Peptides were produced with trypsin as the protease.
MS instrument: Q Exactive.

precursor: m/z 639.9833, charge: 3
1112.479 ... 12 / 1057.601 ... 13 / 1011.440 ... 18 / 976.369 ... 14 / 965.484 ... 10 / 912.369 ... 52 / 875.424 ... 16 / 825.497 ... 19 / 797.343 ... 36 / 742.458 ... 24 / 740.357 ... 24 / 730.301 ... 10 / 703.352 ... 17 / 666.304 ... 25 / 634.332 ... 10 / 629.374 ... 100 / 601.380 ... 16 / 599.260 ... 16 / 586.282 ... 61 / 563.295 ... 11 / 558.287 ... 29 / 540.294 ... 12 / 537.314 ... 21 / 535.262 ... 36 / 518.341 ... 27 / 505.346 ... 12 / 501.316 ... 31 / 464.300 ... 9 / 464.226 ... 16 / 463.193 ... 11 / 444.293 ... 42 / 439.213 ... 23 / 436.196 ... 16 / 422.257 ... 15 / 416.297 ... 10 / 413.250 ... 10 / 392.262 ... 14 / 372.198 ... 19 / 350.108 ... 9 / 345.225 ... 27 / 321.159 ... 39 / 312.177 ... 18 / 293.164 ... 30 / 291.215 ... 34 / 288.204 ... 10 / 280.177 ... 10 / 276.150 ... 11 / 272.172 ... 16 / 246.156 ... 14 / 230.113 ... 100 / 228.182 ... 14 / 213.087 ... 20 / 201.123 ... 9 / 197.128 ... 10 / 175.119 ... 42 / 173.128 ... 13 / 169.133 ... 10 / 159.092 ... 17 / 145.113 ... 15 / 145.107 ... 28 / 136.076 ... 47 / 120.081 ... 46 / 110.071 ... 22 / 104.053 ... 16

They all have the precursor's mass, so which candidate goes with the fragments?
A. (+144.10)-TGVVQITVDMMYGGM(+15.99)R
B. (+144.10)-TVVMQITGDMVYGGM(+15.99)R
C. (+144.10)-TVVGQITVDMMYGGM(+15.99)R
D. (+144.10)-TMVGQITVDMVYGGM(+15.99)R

(+144.10)-TVVGQITVDMMYGGM(+15.99)R, choice C. Tally of matched b and y ions: 10 for A, 6 for B, 12 for C and 4 for D.

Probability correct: 0.99
Ion assignments: y1 (175.119), y4 (436.196), y5 (599.260), y6 (730.301), y8 (976.369), b1 (246.156), b2 (345.225), b3 (444.293), b4 (501.316), b5 (629.374), b6 (742.458), b9 (1057.601), y4-CH4SO (372.198), y5-CH4SO (535.262), y6-CH4SO (666.304), y7-CH4SO (797.343), y8-CH4SO (912.369), y9-CH4SO (1011.440), y10-CH4SO (1112.479), b7-H2O (825.497), a3 (416.297), a5 (601.380), immonium M (104.053), immonium Y (136.076)